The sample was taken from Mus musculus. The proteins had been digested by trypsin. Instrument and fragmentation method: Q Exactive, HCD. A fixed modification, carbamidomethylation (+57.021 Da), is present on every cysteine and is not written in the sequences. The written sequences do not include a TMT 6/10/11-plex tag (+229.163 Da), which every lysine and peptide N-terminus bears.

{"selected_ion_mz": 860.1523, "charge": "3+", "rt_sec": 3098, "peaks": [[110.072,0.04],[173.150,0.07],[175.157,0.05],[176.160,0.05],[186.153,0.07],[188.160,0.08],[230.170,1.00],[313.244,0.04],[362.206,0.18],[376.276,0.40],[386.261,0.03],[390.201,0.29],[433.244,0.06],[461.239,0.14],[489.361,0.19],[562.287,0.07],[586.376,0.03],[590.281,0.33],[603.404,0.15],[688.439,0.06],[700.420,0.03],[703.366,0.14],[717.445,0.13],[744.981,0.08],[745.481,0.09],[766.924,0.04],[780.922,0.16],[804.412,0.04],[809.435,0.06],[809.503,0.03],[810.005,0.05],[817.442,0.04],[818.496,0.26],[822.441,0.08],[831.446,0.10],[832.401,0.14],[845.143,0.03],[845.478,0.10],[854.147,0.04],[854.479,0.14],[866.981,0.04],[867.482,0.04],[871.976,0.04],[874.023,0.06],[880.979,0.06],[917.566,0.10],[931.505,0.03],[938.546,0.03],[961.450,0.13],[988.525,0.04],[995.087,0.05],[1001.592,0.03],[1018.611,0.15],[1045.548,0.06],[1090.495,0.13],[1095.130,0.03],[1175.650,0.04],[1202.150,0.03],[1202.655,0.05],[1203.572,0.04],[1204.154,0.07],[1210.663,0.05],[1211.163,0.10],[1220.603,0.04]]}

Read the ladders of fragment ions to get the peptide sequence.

The uncharged mass of the precursor at m/z 860.1523 (3+) is 2577.435 Da.

Reading from the C-terminal end, the y series starts at water plus a proton (19.018):
y1 376.276: +357.258 = K(+229.16)
y2 489.361: +113.085 = L/I
y3 603.404: +114.043 = N
y4 717.445: +114.041 = N
y5 818.496: +101.051 = T
y6 917.566: +99.070 = V
y7 1018.611: +101.045 = T
Between the last y ion and the whole peptide (MH+): 1559.83 = a gap, not read here

From the N-terminus, the b series, with one proton (1.007) as its origin:
b1 390.201: +389.194 = C(+57.02) with the terminal +229.16
b2 461.239: +71.038 = A
b3 590.281: +129.042 = E
b4 703.366: +113.085 = L/I
b5 832.401: +129.035 = E
b6 961.450: +129.049 = E
b7 1090.495: +129.045 = E
b8 1203.572: +113.077 = L/I

Between the cleavages of b 1203.572 and y 1018.611, by the precursor mass: 357.27 = K(+229.16)

The matched peptide reads CAELEEELKTVTNNLK and has a calculated mass of 2577.429 Da. The masses do not tell L from I, so that choice is not read from the ladders.

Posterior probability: 0.99
Labelled peaks: 230.170 whole tag; 362.206 a1+; 376.276 y1+; 390.201 b1+; 433.244 a2+; 461.239 b2+; 489.361 y2+; 562.287 a3+; 586.376 y3-NH3+; 590.281 b3+; 603.404 y3+; 688.439 y8++; 700.420 y4-NH3+; 703.366 b4+; 717.445 y4+; 744.981 y9++; 745.481 y9++ isotope; 780.922 b9++; 804.412 a5+; 809.503 y10++; 810.005 y10++ isotope; 818.496 y5+; 822.441 b10-H2O++; 831.446 b10++; 832.401 b5+; 854.147 prec-H2O+++; 854.479 prec-NH3+++; 871.976 b11-H2O++; 874.023 y11++; 880.979 b11++; 917.566 y6+; 931.505 b12++; 938.546 y12++; 961.450 b6+; 988.525 b13++; 995.087 y13++; 1001.592 y7-NH3+; 1018.611 y7+; 1045.548 b14++; 1090.495 b7+; 1095.130 y15++; 1203.572 b8+